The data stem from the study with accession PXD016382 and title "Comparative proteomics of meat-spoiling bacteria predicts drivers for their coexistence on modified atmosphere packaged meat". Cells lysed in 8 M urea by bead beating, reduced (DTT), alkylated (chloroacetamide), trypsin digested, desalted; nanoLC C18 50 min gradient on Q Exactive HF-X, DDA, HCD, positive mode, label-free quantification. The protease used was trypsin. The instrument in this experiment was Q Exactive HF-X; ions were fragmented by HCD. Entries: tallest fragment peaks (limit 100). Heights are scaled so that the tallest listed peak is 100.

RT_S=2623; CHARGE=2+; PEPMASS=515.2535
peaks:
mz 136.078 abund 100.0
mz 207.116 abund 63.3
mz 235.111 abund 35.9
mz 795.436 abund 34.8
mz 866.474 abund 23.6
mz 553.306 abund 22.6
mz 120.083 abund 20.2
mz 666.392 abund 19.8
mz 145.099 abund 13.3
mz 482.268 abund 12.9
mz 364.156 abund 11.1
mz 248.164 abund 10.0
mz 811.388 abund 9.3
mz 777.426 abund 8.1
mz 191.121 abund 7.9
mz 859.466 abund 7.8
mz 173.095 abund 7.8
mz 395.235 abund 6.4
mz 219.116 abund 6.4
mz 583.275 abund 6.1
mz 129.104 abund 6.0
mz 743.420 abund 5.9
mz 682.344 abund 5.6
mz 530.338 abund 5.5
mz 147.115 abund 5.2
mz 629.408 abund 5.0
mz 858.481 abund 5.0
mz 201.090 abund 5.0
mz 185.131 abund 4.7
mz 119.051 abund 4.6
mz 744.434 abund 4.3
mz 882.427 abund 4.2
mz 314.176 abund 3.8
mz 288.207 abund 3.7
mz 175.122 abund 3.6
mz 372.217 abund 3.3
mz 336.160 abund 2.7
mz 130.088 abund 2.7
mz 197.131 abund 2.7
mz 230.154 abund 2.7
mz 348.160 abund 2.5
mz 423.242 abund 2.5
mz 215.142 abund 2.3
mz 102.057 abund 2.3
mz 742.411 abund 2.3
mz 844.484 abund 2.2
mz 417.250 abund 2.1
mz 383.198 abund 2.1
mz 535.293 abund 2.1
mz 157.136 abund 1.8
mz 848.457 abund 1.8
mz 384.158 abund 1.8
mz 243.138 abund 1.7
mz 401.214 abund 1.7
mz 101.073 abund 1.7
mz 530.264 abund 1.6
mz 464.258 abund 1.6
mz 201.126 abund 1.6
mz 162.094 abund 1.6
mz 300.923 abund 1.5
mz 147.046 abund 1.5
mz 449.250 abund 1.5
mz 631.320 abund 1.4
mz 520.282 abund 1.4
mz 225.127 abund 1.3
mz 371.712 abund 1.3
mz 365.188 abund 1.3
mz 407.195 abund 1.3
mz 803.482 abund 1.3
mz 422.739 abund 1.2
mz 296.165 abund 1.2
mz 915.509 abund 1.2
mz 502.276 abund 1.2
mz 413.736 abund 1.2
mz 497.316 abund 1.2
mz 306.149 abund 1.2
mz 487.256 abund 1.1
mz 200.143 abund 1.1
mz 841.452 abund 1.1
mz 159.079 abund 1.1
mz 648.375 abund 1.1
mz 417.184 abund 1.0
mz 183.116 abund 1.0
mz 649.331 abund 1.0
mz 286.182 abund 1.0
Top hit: FAEVC[Carbamidomethyl]FTR
Confidence: fairly high, 90%
Theoretical neutral mass: 1028.4750 Da | Order not fixed by the main ion series: F6-T7
Peak annotations: {"imm F": 120.083, "y6": 811.388, "a2": 191.121, "b2": 219.116, "y4": 583.275, "y5": 682.344, "y7": 882.427, "y1": 175.122, "b3": 348.160, "y3": 423.242, "imm E": 102.057}
Apparently also in the isolation window: YAELASFTK [z=2] - y1 147.115, b2 235.111, y2 248.164, b3 364.156, y3 395.235, y4 482.268, y5 553.306, y6 666.392, y7 795.436, y8 866.474